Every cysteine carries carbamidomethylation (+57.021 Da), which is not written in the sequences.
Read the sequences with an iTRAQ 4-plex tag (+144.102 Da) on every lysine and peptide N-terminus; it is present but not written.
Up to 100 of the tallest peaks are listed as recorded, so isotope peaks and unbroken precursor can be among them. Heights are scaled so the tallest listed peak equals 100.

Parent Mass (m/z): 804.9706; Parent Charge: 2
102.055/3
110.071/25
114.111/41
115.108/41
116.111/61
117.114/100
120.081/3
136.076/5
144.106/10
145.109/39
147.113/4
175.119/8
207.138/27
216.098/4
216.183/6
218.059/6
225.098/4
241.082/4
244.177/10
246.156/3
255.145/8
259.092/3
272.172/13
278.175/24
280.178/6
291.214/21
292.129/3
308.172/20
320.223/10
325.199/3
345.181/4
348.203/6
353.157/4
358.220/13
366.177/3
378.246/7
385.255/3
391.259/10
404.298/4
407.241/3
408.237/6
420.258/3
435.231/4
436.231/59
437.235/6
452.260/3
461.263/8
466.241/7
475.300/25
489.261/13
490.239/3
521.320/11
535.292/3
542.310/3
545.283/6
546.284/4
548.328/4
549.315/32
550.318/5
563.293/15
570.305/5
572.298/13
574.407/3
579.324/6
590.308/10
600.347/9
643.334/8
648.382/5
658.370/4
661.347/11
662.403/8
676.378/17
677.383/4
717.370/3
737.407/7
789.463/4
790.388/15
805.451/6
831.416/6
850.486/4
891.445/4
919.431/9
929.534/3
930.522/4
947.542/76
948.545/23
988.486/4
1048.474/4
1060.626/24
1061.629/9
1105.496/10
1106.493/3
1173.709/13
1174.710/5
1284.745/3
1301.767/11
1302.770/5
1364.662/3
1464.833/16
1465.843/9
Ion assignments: 175.12 is y1 +R, 272.17 is y2 +P, 385.26 is y3 +I, 600.35 is y5 +SQ, 737.41 is y6 +H, 850.49 is y7 +L, 947.54 is y8 +P, 1060.63 is y9 +L, 1173.71 is y10 +I, 1301.77 is y11 +Q, 308.17 is b1 +Y, 436.23 is b2 +Q, 549.32 is b3 +I, 662.40 is b4 +L, 255.15 is y2-NH3, 929.53 is y8-H2O, 930.52 is y8-NH3, 1284.75 is y11-NH3, 280.18 is a1, 408.24 is a2, 521.32 is a3, 216.10 is int. SQ, 225.10 is int. HS, 348.20 is int. PLH, 353.16 is int. HSQ, 466.24 is int. LHSQ, 563.29 is int. PLHSQ, 676.38 is int. PLHSQI, 110.07 is H immonium, 136.08 is Y immonium, 145.11 is whole tag, 114.11 is reporter, 115.11 is reporter, 116.11 is reporter, 117.11 is reporter, 437.24 is b2 iso1, 550.32 is b3 iso1, 677.38 is int. PLHSQI iso1, 948.55 is y8 iso1, 1061.63 is y9 iso1, 1174.71 is y10 iso1, 1302.77 is y11 iso1
Peptide: YQILPLHSQIPR, 99%
Bond coverage: 10 of 11
Stretches of unproven order: S8-Q9

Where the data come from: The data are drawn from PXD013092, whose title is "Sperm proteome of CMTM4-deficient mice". The sample material stems from Mus musculus. Sample details: material: sperm; itraq mix: Cmtm4 knockout and wild type. Protein digestion was performed with trypsin. Instrument: Q Exactive.